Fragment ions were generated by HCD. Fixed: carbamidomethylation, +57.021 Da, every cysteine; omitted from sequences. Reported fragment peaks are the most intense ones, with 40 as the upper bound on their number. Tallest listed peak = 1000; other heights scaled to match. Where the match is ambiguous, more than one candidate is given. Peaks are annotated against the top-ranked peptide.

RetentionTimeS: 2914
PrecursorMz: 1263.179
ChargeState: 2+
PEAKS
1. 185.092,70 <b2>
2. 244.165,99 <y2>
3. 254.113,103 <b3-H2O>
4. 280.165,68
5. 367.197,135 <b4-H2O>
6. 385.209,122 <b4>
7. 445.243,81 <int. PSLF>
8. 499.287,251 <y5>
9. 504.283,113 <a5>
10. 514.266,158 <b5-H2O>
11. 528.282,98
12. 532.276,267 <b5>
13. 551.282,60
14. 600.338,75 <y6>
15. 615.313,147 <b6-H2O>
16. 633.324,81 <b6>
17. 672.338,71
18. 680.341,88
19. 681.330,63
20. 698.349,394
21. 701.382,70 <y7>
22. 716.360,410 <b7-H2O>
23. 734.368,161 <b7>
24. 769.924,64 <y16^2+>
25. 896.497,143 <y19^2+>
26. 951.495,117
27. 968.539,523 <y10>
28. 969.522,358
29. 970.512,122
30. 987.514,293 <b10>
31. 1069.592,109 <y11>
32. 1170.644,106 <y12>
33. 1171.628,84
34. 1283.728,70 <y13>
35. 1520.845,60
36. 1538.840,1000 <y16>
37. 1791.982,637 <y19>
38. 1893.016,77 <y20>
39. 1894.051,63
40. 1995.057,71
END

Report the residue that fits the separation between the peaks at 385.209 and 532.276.
The interval measures 147.067 and matches phenylalanine (F), residue mass 147.068.

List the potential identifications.
SPSLFTTPGVPSALTTPGLTTPGTPK (0.99)